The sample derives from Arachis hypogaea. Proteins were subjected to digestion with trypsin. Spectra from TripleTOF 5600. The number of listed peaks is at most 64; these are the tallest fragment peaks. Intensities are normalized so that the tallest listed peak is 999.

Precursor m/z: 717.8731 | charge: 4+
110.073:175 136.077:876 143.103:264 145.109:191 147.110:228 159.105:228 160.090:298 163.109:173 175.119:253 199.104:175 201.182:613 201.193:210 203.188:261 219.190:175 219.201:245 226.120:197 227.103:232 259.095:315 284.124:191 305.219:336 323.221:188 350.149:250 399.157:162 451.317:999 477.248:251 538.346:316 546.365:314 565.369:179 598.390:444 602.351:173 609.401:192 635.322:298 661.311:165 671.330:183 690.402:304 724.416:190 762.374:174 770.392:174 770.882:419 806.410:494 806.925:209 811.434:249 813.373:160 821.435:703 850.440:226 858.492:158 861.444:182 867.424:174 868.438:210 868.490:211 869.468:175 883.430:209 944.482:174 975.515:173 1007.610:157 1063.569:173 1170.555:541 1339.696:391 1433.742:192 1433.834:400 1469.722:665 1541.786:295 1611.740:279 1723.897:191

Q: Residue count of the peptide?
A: Residues: 22.

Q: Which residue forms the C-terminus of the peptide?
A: K (lysine).

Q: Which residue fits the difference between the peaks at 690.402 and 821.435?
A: Gap of 131.033 observed, consistent with residue mass 131.040 for methionine (M).

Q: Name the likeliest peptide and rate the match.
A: [+304.2054]-GTNLMPHDVAEAALYLGSDASK[+304.2054] (0.99)

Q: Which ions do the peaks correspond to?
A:
- 110.07: immonium H
- 136.08: immonium Y
- 451.32: y1
- 538.35: y2
- 635.32: b9++
- 690.40: b4
- 724.42: y4
- 762.37: b12-NH3++
- 770.88: b12++
- 806.41: b13++
- 811.43: y5
- 821.44: b5
- 850.44: y6-H2O
- 944.48: b15++
- 1170.56: b8
- 1469.72: b11

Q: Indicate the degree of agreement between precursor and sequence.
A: Since the calculated m/z is 717.8810, the error works out to -11.0 ppm.

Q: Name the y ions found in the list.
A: y1, y2, y4 and y5.

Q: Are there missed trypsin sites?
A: No missed sites.

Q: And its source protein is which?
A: Secoisolariciresinol dehydrogenase (Ahy_A08g040601, A0A445BZQ3), residues 223 to 244; the same sequence is also encoded elsewhere (other genes: 1).